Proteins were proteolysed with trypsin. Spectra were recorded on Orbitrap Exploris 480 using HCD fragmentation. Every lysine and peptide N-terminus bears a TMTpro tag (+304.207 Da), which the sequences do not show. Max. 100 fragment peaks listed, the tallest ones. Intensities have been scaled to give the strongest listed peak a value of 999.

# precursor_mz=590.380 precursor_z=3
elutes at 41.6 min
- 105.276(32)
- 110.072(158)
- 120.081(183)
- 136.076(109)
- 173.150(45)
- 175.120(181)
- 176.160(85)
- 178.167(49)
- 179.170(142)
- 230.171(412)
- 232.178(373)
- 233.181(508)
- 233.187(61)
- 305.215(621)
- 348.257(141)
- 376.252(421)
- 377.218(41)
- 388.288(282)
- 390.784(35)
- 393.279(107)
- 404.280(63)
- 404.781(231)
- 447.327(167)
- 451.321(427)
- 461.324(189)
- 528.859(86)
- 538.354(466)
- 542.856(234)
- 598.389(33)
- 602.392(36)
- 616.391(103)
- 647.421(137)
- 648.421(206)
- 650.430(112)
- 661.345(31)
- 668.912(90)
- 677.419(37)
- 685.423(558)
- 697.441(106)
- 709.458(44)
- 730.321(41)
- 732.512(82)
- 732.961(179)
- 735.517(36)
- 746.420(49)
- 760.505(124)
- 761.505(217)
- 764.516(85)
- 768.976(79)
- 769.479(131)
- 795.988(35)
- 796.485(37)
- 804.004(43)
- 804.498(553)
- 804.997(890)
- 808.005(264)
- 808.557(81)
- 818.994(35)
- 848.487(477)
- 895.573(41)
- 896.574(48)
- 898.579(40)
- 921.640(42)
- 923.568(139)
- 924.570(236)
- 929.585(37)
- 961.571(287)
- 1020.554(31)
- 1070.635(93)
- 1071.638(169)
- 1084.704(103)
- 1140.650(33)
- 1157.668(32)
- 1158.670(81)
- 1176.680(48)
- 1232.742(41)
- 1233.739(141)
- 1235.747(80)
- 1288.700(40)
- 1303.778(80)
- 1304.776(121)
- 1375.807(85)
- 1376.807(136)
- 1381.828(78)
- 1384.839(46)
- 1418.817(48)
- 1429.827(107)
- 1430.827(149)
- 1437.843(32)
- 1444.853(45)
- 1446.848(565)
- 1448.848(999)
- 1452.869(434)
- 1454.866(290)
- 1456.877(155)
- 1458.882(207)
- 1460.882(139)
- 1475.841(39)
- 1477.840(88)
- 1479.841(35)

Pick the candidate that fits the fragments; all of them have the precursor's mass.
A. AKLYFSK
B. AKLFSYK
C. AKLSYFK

AKLYFSK (A). b and y ions matched to peaks: 14 for A, 9 for B and 10 for C.

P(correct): 0.99
Matched peaks:
mz,ion
120.081,immonium F
136.076,immonium Y
305.215,intact tag
348.257,a1
376.252,b1
404.781,b2^2
451.321,y1
461.324,b3^2
538.354,y2
542.856,b4^2
616.391,b5^2
685.423,y3
697.441,y6^2
709.458,int(KLY)
808.557,b2
848.487,y4
921.640,b3
961.571,y5
1084.704,b4